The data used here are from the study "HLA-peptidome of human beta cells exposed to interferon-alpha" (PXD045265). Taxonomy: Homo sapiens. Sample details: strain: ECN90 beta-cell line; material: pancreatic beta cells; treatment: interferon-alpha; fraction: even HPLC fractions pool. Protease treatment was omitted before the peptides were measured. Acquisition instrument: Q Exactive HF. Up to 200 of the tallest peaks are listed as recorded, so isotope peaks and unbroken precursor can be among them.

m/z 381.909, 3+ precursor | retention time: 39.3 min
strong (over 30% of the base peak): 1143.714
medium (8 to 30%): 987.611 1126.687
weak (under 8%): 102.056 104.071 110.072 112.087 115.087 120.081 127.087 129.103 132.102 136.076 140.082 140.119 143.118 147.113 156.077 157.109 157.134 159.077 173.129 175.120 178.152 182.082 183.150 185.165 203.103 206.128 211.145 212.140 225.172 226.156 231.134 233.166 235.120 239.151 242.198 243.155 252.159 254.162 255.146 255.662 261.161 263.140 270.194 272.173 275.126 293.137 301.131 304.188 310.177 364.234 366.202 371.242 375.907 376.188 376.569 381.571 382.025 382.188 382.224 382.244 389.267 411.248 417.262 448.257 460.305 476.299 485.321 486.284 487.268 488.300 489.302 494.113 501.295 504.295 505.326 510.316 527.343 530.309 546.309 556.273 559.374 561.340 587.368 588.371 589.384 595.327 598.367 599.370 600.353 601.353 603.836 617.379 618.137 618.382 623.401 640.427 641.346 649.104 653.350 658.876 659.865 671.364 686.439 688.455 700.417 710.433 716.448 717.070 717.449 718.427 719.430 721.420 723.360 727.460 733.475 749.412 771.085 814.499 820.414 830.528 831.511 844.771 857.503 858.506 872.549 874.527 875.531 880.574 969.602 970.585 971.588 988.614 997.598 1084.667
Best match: RLFSIVRPR
Match confidence: almost certain, 99%
Chemical formula: C52H90N18O11
Calculated monoisotopic mass: 1142.7036 Da
Explained intensity: 72%
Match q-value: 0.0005
Source protein: 5'-3' exoribonuclease 2 (XRN2, Q9H0D6)
Position in protein: 87-95
Species: Homo sapiens
Labelled peaks: 112.087 imm(R-NH3), 120.081 imm(F), 127.087 b(2)-NH3²⁺, 157.109 y(1)-H2O, 175.120 y(1), 206.128 y(3)-NH3²⁺, 242.198 a(2), 254.162 y(2)-H2O, 255.146 y(2)-NH3, 255.662 y(4)-NH3²⁺, 270.194 b(2), 272.173 y(2), 364.234 y(6)²⁺, 375.907 precursor-H2O³⁺, 389.267 a(3), 411.248 y(3)-NH3, 417.262 b(3), 476.299 b(8)-H2O²⁺, 486.284 b(4)-H2O, 487.268 b(4)-NH3, 504.295 b(4), 510.316 y(4)-NH3, 527.343 y(4), 589.384 a(5), 600.353 b(5)-NH3, 601.353 b(5)-NH3 iso1, 617.379 b(5), 618.382 b(5) iso1, 623.401 y(5)-NH3, 640.427 y(5), 688.455 a(6), 710.433 y(6)-NH3, 716.448 b(6), 717.449 b(6) iso1, 727.460 y(6), 857.503 y(7)-NH3, 858.506 y(7)-NH3 iso1, 872.549 b(7), 874.527 y(7), 875.531 y(7) iso1, 969.602 b(8), 970.585 y(8)-NH3, 971.588 y(8)-NH3 iso1, 987.611 y(8), 988.614 y(8) iso1, 1143.714 precursor